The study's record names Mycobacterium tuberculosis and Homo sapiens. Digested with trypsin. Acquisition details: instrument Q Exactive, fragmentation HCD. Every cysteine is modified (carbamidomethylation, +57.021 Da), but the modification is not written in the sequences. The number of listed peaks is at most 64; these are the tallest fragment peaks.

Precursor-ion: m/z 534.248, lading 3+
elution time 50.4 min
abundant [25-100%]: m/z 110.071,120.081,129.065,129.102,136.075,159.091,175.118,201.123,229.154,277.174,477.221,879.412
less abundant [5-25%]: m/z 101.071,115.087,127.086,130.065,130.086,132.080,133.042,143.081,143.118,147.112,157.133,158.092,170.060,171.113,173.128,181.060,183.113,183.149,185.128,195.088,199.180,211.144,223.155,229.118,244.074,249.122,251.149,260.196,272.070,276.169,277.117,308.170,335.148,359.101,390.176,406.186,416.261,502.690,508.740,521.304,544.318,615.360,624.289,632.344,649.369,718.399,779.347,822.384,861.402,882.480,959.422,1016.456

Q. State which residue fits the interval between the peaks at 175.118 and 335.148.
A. The observed gap, 160.030, agrees with the residue mass of cysteine (C) with carbamidomethylation, 160.031.

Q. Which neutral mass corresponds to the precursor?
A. Neutral mass: 1599.722 Da; formula: (m/z − 1.00728) × 3.

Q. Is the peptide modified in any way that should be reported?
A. Yes - cyclisation to pyroglutamate on the N-terminus.

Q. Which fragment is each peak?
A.
y1 175.118
y2 335.148
y3 406.186
y4 477.221
y5 624.289
y7 822.384
y8 879.412
y9 1016.456
y9++ 508.740
b2 272.070
b3 359.101
b7 779.347
b7++ 390.176
y1-NH3 158.092
y8-H2O 861.402
b9-H2O 959.422
a2 244.074
int. LHG 308.170
Q immonium 101.071
H immonium 110.071
F immonium 120.081
C(cam) immonium 133.042

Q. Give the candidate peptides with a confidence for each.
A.
1. (pyro)-QCSILHGPTFAACR: 0.99

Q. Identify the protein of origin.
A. Mucin-5B (MUC5B, Q9HC84, Homo sapiens), residues 1084 to 1097.